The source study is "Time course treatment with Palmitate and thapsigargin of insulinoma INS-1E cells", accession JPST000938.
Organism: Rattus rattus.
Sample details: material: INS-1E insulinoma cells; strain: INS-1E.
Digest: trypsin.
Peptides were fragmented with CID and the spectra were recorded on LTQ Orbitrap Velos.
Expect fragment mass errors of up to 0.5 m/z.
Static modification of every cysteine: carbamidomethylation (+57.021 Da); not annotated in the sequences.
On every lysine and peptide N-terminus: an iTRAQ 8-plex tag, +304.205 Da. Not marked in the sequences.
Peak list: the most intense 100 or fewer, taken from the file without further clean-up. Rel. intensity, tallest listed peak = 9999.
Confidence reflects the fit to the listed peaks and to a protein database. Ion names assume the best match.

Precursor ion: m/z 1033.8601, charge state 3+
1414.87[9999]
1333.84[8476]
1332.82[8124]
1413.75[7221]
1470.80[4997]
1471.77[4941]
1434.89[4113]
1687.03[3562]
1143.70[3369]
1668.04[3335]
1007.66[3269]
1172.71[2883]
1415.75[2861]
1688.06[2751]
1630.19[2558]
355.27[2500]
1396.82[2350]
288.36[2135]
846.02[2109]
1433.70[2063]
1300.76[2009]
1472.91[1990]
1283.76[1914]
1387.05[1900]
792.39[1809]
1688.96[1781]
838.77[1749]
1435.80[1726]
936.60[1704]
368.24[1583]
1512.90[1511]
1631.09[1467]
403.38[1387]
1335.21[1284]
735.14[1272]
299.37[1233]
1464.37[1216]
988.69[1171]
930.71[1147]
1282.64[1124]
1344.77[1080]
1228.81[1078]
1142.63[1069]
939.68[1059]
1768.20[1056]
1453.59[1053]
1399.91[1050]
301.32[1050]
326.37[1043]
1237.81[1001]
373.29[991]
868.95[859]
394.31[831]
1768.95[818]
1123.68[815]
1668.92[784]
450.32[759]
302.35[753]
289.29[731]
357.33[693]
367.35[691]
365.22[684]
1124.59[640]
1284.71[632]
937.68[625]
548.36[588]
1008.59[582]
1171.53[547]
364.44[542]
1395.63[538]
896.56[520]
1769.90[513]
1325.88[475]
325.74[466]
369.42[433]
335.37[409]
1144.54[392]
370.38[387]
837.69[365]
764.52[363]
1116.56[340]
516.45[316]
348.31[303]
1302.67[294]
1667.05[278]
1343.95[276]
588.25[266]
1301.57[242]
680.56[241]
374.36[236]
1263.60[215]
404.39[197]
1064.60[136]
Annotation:
288.36 → y2 +IR
403.38 → y3 +D
516.45 → y4 +L
936.60 → y8
1007.66 → y9 +A
1332.82 → y12 +PLD
1687.03 → y16
1237.81 → y23++
1142.63 → b7
1300.76 → b9 +GT
1413.75 → b10 +I
1470.80 → b11 +G
1667.05 → b13 +PV
1228.81 → y23-H2O++
1282.64 → b9-H2O
1396.82 → b10-NH3
364.44 → a1
1283.76 → b9-NH3 or b22-H2O++
404.39 → y3 M+1
937.68 → y8 M+1
1008.59 → y9 M+1
1301.57 → b9 M+1
1333.84 → y12 M+1
1471.77 → b11 M+1
1688.06 → y16 M+1
Peptide: SFSNECLGTIGPVTPLDASDFALDIR 99%
Mods: only the fixed ones; Precursor mass error: +1.5 ppm; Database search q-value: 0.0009; Protein: Peptidylglycine alpha-amidating monooxygenase (Pam, P14925); Protein positions: 42-67; Neutral mass: 3098.558 Da; Stretches of unproven order: S1-S3, N4-L7, G8-T9, P12-V13, P15-D17, S19-A22, I25-R26